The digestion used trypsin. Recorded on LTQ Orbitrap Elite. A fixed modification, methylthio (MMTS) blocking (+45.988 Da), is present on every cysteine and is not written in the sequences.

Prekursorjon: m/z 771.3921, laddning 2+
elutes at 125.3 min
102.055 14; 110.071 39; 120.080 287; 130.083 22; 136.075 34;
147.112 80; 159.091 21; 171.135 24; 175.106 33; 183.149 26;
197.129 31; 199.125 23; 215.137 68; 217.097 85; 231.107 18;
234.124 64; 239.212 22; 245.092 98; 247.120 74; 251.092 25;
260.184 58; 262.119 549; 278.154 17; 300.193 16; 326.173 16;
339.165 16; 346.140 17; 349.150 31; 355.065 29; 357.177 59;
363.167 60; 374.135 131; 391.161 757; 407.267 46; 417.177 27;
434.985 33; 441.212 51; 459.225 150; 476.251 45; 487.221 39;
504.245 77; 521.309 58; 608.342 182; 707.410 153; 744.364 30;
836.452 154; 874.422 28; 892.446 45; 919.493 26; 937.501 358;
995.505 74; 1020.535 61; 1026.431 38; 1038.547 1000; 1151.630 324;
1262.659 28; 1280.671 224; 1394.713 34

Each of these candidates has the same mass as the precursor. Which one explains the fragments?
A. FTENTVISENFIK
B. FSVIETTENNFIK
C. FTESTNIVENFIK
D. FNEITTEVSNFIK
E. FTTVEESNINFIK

D (FNEITTEVSNFIK). The matched b and y ions number 5 for A, 4 for B, 5 for C, 14 for D and 4 for E.

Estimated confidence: 99%
Peak assignments:
imm. E: 102.055
imm. F: 120.080
y1: 147.112
IT-H2O internal: 197.129
IT internal: 215.137
a2: 234.124
b2-NH3: 245.092
b2: 262.119
NEI-H2O internal: 339.165
SNF internal: 349.150
NEI internal: 357.177
a3: 363.167
b3-NH3: 374.135
b3: 391.161
y3: 407.267
a4: 476.251
b4-NH3: 487.221
b4: 504.245
y4: 521.309
y5: 608.342
y6: 707.410
y7: 836.452
y8-H2O: 919.493
y8: 937.501
y9-H2O: 1020.535
y9: 1038.547
y10: 1151.630
y11-H2O: 1262.659
y11: 1280.671
y12: 1394.713